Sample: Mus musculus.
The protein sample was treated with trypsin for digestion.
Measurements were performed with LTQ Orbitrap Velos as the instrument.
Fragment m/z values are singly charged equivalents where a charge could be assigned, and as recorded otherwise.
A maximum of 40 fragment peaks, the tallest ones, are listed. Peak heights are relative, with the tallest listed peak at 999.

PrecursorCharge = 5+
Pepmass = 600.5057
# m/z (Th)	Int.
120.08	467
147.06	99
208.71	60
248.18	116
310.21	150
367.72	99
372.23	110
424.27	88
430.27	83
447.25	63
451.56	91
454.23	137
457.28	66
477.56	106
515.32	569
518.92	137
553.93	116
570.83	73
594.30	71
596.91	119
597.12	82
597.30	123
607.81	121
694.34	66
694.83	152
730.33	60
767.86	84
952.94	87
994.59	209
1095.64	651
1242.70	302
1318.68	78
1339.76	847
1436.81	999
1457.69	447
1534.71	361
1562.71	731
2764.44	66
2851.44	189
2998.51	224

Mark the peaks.
310.21 = y(3) 2+, 367.72 = y(4) 2+, 424.27 = y(5) 2+, 994.59 = y(6), 1095.64 = y(7), 1242.70 = y(8), 1339.76 = y(9), 447.25 = y(9) 3+, 1436.81 = y(10), 607.81 = b(8) 2+, 1562.71 = b(10), 553.93 = b(11) 3+, 1534.71 = a(10), 596.91 = precursor-H2O 5+, 2998.51 = precursor, 120.08 = imm F

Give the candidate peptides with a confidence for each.
[TMT6plex]-FSEHFSIHC[Propionamide]C[Propionamide]PPFTFLN[Deamidated]SK[TMT6plex]R
Estimated confidence: near certain, 98%

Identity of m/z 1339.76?
The annotation at m/z 1339.76 is y(9), which stands for the last 9 residues (PFTFLNSKR), charge 1+.